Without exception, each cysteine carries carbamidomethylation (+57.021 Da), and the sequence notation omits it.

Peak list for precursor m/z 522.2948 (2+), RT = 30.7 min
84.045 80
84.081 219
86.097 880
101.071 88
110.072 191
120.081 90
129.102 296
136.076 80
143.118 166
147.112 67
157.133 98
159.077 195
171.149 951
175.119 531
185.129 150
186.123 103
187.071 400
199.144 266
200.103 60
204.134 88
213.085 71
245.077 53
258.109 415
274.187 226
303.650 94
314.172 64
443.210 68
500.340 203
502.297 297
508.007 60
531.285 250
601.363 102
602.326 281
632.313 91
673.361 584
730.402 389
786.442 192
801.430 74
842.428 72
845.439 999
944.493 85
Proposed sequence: VVDEVVEVR (99%)
Modified residues: none
Chemical formula: C45H78N12O16
Calculated mass: 1042.5659 Da
Mass error: +8.8 ppm
Bond coverage: 7 of 8
Measured neutral mass: 1042.575 Da
Ion assignments: {"imm E-H2O": 84.045, "a2": 171.149, "y1": 175.119, "b2": 199.144, "DE internal": 245.077, "y2": 274.187, "b3": 314.172, "b4": 443.210, "y4": 502.297, "y5": 601.363, "y6": 730.402, "y7": 845.439, "y8": 944.493}

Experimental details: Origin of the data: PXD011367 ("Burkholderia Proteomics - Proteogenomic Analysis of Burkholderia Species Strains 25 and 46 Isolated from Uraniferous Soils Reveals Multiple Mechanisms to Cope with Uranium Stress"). The sample originates from Burkholderia sp. H5.7(2011). Sample details: strain: SRS-46; genome: SAMN08567954; material: cells; treatment: uranyl nitrate; dose: 1000 µM uranium; time: 1 day; medium: 4 M medium with 0.04% yeast extract. Proteins were digested with trypsin. The mass spectrometer used for acquisition was Q Exactive.